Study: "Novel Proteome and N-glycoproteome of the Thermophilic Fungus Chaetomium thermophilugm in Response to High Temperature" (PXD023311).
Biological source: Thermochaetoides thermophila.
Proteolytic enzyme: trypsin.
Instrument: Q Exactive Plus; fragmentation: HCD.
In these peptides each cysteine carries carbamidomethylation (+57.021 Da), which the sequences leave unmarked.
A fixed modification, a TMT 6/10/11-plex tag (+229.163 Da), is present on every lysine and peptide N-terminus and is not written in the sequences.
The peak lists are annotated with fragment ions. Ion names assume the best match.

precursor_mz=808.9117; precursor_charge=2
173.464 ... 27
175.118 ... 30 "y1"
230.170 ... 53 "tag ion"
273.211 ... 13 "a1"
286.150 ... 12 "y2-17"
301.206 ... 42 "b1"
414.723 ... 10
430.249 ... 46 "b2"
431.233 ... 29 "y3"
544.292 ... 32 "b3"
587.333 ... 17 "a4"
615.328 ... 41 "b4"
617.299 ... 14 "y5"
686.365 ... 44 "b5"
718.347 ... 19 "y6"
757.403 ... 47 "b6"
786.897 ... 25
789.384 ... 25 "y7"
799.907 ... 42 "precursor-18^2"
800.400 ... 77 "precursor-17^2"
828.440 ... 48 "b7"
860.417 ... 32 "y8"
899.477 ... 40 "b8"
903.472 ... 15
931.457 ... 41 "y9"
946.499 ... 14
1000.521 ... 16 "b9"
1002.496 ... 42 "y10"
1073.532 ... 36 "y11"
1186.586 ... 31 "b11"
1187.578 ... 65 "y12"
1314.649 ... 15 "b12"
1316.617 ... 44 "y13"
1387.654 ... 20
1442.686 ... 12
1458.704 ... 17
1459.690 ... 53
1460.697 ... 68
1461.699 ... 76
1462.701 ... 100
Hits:
#1 AENAAAAATGEQQR (confidence 99%)
Mods: only the fixed ones | Mass error: -1.8 ppm | Backbone bonds with an ion: 12 of 13 | Protein: SH3 domain-containing protein (CTHT_0070760, G0SFG8) | Residues: 191-204 | Measured neutral mass: 1615.809 Da | Order not fixed by the main ion series: G10-E11